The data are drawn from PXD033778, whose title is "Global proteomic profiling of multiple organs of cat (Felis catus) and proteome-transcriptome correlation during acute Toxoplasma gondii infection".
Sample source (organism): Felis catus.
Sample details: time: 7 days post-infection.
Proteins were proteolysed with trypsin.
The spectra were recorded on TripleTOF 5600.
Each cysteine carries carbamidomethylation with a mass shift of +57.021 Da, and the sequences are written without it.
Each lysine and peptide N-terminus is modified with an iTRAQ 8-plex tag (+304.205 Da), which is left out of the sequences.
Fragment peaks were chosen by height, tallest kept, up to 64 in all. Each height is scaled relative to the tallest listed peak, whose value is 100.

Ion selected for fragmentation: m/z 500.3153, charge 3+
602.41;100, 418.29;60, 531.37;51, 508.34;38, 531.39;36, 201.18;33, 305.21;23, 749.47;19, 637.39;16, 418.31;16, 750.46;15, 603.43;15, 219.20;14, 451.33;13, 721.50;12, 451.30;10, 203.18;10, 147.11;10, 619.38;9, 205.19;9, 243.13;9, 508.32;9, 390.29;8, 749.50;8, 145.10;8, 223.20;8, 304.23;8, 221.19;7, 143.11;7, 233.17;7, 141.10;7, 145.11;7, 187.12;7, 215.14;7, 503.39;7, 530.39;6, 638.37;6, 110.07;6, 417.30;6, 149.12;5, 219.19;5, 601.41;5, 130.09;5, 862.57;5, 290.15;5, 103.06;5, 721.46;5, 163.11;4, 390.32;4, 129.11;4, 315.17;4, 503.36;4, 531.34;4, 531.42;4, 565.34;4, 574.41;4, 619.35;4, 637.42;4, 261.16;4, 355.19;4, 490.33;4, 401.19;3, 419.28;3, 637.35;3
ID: LLAFLEGK
Confidence in the match: 99%
Formula: C57[13C]14H119N15[15N]2O17
Calculated mass: 1497.9380 Da
Precursor error: -9.3 ppm
Bonds covered: 7 of 7
Organism: Felis catus
Neutral mass: 1497.924 Da
Order not fixed by the main ion series: none
Annotation: 305.21 = intact tag, 390.29 = a1, 418.29 = b1, 451.33 = y1, 490.33 = y2-H2O, 503.39 = a2, 508.34 = y2, 531.39 = b2, 602.41 = b3, 619.38 = y3-H2O, 637.39 = y3, 750.46 = y4, 862.57 = b5